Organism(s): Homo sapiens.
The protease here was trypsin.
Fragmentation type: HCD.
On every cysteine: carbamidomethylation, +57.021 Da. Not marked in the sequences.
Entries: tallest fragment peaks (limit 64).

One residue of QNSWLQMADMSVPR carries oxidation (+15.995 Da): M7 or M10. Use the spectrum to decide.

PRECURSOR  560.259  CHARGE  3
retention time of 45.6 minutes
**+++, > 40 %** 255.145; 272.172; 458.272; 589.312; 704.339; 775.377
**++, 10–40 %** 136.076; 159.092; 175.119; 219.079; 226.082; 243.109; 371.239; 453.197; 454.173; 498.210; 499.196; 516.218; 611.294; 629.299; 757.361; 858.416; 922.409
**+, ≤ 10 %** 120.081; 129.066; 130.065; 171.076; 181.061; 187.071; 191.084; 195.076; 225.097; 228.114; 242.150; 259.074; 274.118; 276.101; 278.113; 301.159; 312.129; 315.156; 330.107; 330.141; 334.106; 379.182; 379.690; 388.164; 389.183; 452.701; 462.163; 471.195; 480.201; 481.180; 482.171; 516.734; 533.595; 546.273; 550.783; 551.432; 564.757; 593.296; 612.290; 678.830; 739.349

The signal assigned to y5 at 589.312, y6 at 704.339 and y7 at 775.377 is compatible with M7 and not with M10. The modified site is M7, giving QNSWLQM[Oxidation]ADMSVPR.

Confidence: 0.99
Fragment matches:
W immonium: 159.09
y1: 175.12
internal AD: 187.07
internal M[Oxidation]A-CO: 191.08
internal M[Oxidation]A: 219.08
b2-H2O: 225.10
b2-NH3: 226.08
internal LQ: 242.15
b2: 243.11
y2-NH3: 255.15
y2: 272.17
internal SW: 274.12
internal QM[Oxidation]: 276.10
b3-H2O: 312.13
b3: 330.14
internal M[Oxidation]AD: 334.11
y3: 371.24
internal NSW: 388.16
internal LQM[Oxidation]: 389.18
y8-H2O++: 452.70
y8-NH3++: 453.20
y4: 458.27
internal QM[Oxidation]AD: 462.16
b4-H2O: 498.21
b4-NH3: 499.20
b4: 516.22
y9-H2O++: 516.73
y5: 589.31
b5-H2O: 611.29
b5: 629.30
y6: 704.34
b6-H2O: 739.35
b6: 757.36
y7: 775.38
y8-CH4SO: 858.42
y8: 922.41